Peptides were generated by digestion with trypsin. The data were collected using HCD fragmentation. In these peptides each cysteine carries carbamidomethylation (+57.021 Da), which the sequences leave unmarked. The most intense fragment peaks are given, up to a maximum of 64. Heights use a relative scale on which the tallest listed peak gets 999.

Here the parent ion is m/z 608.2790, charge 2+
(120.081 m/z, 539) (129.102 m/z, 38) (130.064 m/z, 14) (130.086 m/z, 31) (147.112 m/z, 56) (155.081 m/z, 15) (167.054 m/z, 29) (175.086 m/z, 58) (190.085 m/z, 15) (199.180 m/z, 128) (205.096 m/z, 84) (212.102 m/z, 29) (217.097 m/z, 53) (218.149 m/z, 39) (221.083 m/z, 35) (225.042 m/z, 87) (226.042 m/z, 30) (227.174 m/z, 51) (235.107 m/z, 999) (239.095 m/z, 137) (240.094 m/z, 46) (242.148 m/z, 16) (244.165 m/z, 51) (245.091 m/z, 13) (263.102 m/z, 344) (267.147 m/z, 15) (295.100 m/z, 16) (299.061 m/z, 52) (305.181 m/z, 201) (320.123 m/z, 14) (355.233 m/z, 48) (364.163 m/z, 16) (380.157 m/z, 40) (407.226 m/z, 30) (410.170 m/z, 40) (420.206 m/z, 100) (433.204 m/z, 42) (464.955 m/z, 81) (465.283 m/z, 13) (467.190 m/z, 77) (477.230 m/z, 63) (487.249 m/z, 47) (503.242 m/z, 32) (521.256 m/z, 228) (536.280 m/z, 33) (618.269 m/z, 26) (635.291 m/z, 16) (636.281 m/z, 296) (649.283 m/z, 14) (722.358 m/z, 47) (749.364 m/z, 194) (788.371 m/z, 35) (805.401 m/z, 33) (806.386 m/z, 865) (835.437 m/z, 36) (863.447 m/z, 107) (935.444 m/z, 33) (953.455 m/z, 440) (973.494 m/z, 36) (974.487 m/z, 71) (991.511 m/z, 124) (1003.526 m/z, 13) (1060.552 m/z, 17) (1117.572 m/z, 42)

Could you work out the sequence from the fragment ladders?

For the precursor at m/z 608.2790 in charge state 2+, the neutral mass is 1214.543 Da.

Here is the y series, read from the C-terminus and starting from water plus a proton (19.018):
y1 147.112: +128.094 = K
y2 218.149: +71.037 = A
y3 305.181: +87.032 = S
y4 420.206: +115.025 = perhaps D
y5 521.256: +101.050 = T
y6 636.281: +115.025 = D
y7 749.364: +113.083 = L/I
y8 806.386: +57.022 = G
y9 953.455: +147.069 = F
MH+ minus the last y ion: 262.10 = maybe D + F, or M + M; order not shown

b fragments, read from the N-terminus, starting with one proton (1.007):
b2 263.102: +262.095 = maybe D + F, or M + M; order not shown
b3 410.170: +147.068 = F
b4 467.190: +57.020 = G

The steps fix [262.095]FGLDT[115.025]SAK, where a mass stands for residues that they leave open. Mass does not tell L from I, so L stands for either.

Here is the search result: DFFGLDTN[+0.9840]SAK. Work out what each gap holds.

262.095 = DF (calculated 262.095)
115.025 = N[+0.9840] (calculated 115.027)
Peptide mass: 1214.546 Da (calculated).

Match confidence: very strong, 99%
Identified fragments: 147.112 y1+, 218.149 y2+, 305.181 y3+, 420.206 y4+, 521.256 y5+, 636.281 y6+, 749.364 y7+, 806.386 y8+, 953.455 y9+, 477.230 y9++, 263.102 b2+, 410.170 b3+, 467.190 b4+, 129.102 y1-H2O+, 130.086 y1-NH3+, 503.242 y5-H2O+, 618.269 y6-H2O+, 788.371 y8-H2O+, 935.444 y9-H2O+, 245.091 b2-H2O+, 235.107 a2+, 205.096 internal FG, 433.204 internal FGLD, 120.081 immonium F